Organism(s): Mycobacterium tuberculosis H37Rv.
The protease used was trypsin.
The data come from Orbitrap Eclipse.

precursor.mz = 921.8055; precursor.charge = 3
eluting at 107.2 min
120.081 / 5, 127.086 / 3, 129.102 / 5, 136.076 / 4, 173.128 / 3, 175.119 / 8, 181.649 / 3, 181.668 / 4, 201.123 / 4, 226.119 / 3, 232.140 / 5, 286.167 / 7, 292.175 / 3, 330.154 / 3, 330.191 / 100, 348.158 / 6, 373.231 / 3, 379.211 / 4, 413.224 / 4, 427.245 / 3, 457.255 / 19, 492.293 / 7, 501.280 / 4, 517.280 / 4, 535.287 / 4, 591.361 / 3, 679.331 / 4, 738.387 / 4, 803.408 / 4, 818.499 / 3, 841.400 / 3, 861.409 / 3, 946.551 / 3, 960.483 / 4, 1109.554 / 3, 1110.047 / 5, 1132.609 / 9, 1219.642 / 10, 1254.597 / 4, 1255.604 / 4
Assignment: SIM[+15.9949]VTGQQVAVDDALSGEQNLVLFGR
Posterior probability: 0.99
Modified residues: oxidation on M3 | Chemical formula: C118H195N33O41S | Monoisotopic mass: 2762.3909 Da | Error: +1.4 ppm | Intensity explained: 26% | Stretches of unproven order: S1-I2, V4-Q8, A10-L15, G17-E18, Q19-L21
Explained peaks: 120.081 = immonium F, 173.128 = a2, 175.119 = y1, 201.123 = b2, 232.140 = y2, 348.158 = b3, 379.211 = y3, 492.293 = y4, 591.361 = y5, 861.409 = b8, 946.551 = y8, 960.483 = b9, 1132.609 = y10, 1219.642 = y11